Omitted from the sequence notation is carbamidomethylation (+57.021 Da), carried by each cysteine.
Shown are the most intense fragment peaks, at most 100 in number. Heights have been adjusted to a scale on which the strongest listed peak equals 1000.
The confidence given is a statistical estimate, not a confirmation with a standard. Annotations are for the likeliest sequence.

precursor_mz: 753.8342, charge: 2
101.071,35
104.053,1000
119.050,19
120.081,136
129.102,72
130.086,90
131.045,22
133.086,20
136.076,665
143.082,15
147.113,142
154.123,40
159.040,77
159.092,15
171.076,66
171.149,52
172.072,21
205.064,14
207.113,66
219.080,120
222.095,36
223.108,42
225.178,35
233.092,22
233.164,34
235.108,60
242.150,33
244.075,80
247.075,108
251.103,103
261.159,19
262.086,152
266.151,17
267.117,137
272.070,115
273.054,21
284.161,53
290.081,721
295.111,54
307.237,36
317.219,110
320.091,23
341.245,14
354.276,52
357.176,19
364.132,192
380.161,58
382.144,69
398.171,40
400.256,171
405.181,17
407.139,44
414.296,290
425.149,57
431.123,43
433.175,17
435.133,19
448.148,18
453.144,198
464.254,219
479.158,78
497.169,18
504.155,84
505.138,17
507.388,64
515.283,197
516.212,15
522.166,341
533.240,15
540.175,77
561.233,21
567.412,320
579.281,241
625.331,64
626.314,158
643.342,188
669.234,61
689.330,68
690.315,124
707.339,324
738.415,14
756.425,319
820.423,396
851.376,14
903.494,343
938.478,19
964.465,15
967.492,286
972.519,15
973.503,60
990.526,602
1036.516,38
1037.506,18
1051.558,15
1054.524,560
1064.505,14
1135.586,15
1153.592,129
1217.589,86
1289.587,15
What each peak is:
ion	m/z
y_1 +K	147.113
y_3 +GL	317.219
y_4 +M[Oxidation]	464.254
y_5 +D	579.281
y_6 +Q	707.339
y_7 +L	820.423
y_8 +F	967.492
y_9 +S	1054.524
y_10 +Y	1217.589
b_1 +[Carbamyl]-D	159.040
b_2 +M	290.081
b_3 +Y	453.144
b_4 +S	540.175
y_1-H2O	129.102
y_1-NH3	130.086
y_4-CH4SO	400.256
y_5-CH4SO	515.283
y_6-CH4SO	643.342
y_6-H2O	689.330
y_6-NH3	690.315
y_7-CH4SO	756.425
y_8-CH4SO	903.494
y_9-CH4SO	990.526
y_9-H2O	1036.516
y_9-NH3	1037.506
y_10-CH4SO	1153.592
b_2-H2O	272.070
b_3-H2O	435.133
b_4-H2O	522.166
b_5-H2O	669.234
a_1	131.045
a_2	262.086
a_3	425.149
internal M[Oxidation]G	205.064
internal SF-CO	207.113
internal YS-CO	223.108
internal YS-H2O	233.092
internal FL-CO	233.164
internal SF	235.108
internal LQ	242.150
internal YS	251.103
internal FL	261.159
internal MY-CO	267.117
internal MY	295.111
internal DM[Oxidation]G	320.091
internal LQD	357.176
internal MYS-H2O	364.132
internal YSF-H2O	380.161
internal MYS	382.144
internal YSF	398.171
internal DM[Oxidation]GL	433.175
internal QDM[Oxidation]G	448.148
immonium Q	101.071
immonium M	104.053
immonium F	120.081
immonium Y	136.076
Suggested sequence: [Carbamyl]-DMYSFLQDM[Oxidation]GLK - 0.80; something unlisted - 0.20
Measured neutral mass: 1505.654 Da

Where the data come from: The biological material was derived from Mus musculus. Sample details: strain: NIH3T3; material: cell lysate; extract: biotinylated 20(S)-hydroxycholesterol probe pulldown. Proteolysis was carried out with trypsin. Tandem mass spectra were obtained by HCD.